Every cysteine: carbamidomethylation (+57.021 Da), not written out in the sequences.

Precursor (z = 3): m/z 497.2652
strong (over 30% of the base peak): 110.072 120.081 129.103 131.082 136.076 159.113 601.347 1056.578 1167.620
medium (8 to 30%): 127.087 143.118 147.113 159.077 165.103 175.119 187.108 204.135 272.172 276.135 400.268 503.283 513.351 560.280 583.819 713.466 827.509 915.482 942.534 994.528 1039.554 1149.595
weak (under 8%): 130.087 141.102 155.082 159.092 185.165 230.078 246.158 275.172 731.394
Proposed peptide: SAFQNN[Deamidated]NSLLKPR
Probability correct: 90%
Alternative assignments: SAFQN[Deamidated]NNSLLKPR [5%]
The doubt is over which residue is modified.
Modifications: deamidation on N6 | Elemental formula: C64H104N20O21 | Theoretical neutral mass: 1488.7685 Da | Bonds covered: 9 of 12 | Species: Enterobacter cloacae | Measured neutral mass: 1488.774 Da | Order not shown by the fragments: S1-A2, F3-Q4, S8-L9
Assigned peaks, assuming the first: y1 (175.12) | y2 (272.17) | y3 (400.27) | y4 (513.35) | y6 (713.47) | y7 (827.51) | y8 (942.53) | y9 (1056.58) | b2 (159.08) | y9-NH3 (1039.55) | y10-NH3 (1167.62) | y10-H2O 2+ (583.82) | a2 (131.08) | int. NN[Deamidated] (230.08) | int. FQ (276.14) | F immonium (120.08)

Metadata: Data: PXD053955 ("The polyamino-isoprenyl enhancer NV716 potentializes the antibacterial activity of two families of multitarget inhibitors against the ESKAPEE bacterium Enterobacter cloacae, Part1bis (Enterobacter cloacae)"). The sample was taken from Enterobacter cloacae. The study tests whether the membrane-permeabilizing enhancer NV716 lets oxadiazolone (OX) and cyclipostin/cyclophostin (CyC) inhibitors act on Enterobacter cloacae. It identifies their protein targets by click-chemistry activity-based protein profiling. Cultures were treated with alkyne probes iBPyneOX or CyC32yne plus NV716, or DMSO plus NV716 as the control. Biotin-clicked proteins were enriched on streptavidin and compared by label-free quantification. Recorded for this sample: strain: ATCC 23355; material: cell lysate; extract: streptavidin enrichment of click-labelled proteins. The protease used was trypsin. The data come from Q Exactive Plus. Where isotope peaks gave a fragment's charge, it was converted to its singly charged m/z.